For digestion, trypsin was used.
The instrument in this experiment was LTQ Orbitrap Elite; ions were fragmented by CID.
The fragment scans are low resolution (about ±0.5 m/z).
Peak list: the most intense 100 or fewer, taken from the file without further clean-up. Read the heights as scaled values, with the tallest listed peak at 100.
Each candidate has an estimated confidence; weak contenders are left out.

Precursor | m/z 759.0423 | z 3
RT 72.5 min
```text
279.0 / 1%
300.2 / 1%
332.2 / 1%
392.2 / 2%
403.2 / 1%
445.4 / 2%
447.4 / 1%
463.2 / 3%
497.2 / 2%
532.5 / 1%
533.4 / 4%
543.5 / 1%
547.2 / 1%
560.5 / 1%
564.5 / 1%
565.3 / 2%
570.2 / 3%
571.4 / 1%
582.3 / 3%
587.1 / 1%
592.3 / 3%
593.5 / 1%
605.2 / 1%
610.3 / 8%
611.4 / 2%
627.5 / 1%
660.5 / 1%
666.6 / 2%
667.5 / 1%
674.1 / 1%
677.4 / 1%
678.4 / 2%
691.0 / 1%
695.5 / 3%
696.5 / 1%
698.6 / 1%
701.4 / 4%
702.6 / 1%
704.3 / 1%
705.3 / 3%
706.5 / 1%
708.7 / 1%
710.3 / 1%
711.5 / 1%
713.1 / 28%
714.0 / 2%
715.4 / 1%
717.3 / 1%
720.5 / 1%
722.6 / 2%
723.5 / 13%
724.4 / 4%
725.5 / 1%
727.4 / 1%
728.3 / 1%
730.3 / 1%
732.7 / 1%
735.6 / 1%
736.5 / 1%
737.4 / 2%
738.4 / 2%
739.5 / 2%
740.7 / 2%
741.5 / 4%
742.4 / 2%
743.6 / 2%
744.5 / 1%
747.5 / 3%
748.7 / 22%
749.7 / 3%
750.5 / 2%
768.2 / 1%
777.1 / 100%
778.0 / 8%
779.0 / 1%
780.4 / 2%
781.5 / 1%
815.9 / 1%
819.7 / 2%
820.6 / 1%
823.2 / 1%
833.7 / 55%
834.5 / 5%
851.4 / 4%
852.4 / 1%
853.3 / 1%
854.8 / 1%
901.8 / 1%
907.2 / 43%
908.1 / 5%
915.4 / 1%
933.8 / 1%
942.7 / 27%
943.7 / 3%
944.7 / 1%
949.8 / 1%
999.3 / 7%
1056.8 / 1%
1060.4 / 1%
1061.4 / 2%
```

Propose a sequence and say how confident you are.
1. YDIAFIGAPFDTGTSYRPGAR - 0.99

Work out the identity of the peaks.
* 777.1 = y15 2+
* 833.7 = y16 2+
* 907.2 = y17 2+
* 713.1 = y13 2+
* 942.7 = y18 2+
* 748.7 = y14 2+
* 723.5 = b6
* 610.3 = b5
* 533.4 = y10 2+
* 851.4 = b8
* 724.4 = b6 M+1
* 701.4 = y6-H2O
* 592.3 = b5-H2O
* 705.3 = b6-H2O
* 463.2 = b4
* 392.2 = b3
* 780.4 = b7
* 611.4 = b5 M+1
* 702.6 = y6-H2O M+1
* 852.4 = b8 M+1
* 593.5 = b5-H2O M+1
* 781.5 = b7 M+1
* 706.5 = b6-H2O M+1

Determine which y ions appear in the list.
y10, y13, y14, y15, y16, y17 and y18.

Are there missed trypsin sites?
Zero.